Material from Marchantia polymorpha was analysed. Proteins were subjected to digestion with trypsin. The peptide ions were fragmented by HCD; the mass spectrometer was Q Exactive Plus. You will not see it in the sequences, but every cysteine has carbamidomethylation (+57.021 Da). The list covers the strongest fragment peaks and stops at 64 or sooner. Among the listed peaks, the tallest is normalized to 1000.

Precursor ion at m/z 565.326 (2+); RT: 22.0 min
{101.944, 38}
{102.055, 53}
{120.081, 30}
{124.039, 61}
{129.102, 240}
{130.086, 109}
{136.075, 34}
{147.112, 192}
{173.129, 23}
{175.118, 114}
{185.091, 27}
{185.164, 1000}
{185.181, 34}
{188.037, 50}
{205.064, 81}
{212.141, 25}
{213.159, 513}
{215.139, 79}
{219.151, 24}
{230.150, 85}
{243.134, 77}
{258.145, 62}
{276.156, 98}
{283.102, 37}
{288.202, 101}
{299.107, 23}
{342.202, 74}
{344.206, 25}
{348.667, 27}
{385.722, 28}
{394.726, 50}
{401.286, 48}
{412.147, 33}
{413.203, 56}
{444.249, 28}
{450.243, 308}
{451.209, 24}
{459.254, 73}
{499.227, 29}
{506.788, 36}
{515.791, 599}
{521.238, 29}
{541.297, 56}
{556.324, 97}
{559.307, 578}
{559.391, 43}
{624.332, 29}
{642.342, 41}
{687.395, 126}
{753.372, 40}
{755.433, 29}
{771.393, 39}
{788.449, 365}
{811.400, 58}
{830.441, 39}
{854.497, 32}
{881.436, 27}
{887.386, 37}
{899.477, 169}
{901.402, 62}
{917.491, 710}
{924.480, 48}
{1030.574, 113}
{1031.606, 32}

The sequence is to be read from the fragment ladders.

The precursor is at m/z 565.326, its charge is 2+, and its neutral mass is 1128.637 Da.

The y ladder begins at 19.018 (water plus a proton) and is read from the C-terminus:
y1 147.112: +128.094 = K
y2 276.156: +129.044 = E
y? 559.307: +283.151 = a gap (could be P + W, in either order)
y? 687.395: +128.088 = K
y? 788.449: +101.054 = T
y? 917.491: +129.042 = E
y? 1030.574: +113.083 = L/I
Last y -> MH+ (whole peptide): 99.07 = V

b fragments, read from the N-terminus, starting with one proton (1.007):
b2 213.159: +212.152 = a gap (could be L/I + V, in either order)
b3 342.202: +129.043 = E
b? 755.433: +413.231 = a gap that this step does not resolve
b? 854.497: +99.064 = V
Beyond the last b ion, up to the whole peptide (MH+, less water): 257.14 = a gap (could be E + K, or R + T, in either order)

Joining the ladders at b 755.433 and y 559.307: 184.09 = a gap (could be P + S, in either order)

That gives VLETK{184.09}VEK; these steps do not settle the rest. Each L may be isoleucine.

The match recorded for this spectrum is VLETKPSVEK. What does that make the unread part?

184.09 = PS (calculated 184.085)
Total: 1128.639 Da calculated, 1128.637 Da from the precursor.

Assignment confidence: 99%
Fragment assignments:
  102.06 imm. E
  129.10 y1-H2O
  130.09 y1-NH3
  147.11 y1
  185.09 int(PS)
  185.16 a2
  212.14 int(TK-H2O)
  213.16 b2
  215.14 int(LE-CO)
  230.15 int(TK)
  243.13 int(LE)
  258.15 y2-H2O
  276.16 y2
  342.20 b3
  344.21 y6^2+
  385.72 y7-H2O^2+
  394.73 y7^2+
  413.20 int(PSVE)
  444.25 y4-H2O
  450.24 y8-H2O^2+
  459.25 y8^2+
  506.79 y9-H2O^2+
  515.79 y9^2+
  541.30 y5-H2O
  556.32 prec-H2O^2+
  559.31 y5
  687.40 y6
  755.43 b7
  788.45 y7
  854.50 b8
  899.48 y8-H2O
  917.49 y8
  1030.57 y9